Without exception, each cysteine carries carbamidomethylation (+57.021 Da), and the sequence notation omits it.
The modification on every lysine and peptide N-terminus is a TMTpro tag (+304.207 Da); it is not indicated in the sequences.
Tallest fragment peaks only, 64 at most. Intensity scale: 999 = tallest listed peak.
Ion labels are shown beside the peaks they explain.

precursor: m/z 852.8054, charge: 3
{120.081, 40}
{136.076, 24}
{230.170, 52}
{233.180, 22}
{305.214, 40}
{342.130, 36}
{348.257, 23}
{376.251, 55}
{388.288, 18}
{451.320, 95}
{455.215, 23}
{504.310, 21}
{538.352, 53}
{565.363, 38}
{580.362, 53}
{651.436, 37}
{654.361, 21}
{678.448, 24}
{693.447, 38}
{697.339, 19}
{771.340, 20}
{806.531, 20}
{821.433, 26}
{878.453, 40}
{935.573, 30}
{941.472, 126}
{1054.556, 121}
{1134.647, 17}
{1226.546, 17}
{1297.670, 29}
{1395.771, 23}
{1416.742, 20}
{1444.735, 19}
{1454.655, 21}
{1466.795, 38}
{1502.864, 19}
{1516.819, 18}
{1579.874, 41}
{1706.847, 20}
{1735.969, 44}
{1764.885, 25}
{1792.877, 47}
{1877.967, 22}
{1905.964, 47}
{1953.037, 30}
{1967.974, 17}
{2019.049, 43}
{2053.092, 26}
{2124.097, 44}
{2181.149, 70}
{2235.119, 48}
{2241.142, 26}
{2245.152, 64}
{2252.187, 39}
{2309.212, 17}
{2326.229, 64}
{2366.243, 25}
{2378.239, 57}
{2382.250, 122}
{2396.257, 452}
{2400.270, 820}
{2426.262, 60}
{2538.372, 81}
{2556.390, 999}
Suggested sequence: unassigned

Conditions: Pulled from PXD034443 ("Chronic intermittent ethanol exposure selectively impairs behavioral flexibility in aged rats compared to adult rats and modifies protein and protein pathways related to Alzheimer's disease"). Species: Rattus norvegicus. Experimental condition: material: hippocampus; time: young adult (8 weeks old at start); tmt mix: ethanol gavage and water gavage rats; fraction: 24. enzyme=trypsin. Instrument: Q Exactive HF.